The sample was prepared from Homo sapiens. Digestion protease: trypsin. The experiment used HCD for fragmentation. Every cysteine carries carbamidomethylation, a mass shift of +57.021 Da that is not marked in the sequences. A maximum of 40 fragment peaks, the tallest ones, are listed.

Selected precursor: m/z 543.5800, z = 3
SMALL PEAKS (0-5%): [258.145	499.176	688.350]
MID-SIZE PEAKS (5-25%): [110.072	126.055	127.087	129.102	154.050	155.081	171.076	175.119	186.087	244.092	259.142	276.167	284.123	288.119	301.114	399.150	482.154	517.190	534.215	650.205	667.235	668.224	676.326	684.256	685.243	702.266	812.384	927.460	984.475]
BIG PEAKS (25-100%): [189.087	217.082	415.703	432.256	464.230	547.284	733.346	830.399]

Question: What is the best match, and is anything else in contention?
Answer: SEANDQGPPGEDGVTR
Match confidence: 0.90

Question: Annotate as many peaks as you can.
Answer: {"y1": 175.119, "y2": 276.167, "y4": 432.256, "y5": 547.284, "y6": 676.326, "y7": 733.346, "y8": 830.399, "y8^2": 415.703, "y9": 927.460, "y9^2": 464.230, "y10": 984.475, "b2": 217.082, "b3": 288.119, "b5": 517.190, "b7": 702.266, "y2-17": 259.142, "y8-18": 812.384, "b5-18": 499.176, "b7-18": 684.256, "b7-17": 685.243, "a2": 189.087, "internal GP-28": 127.087, "internal GP": 155.081, "internal AN": 186.087, "internal DQ": 244.092, "internal GVT": 258.145, "internal PGE": 284.123, "internal AND": 301.114, "internal PGED": 399.150}

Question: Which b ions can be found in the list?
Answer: b2, b3, b5 and b7.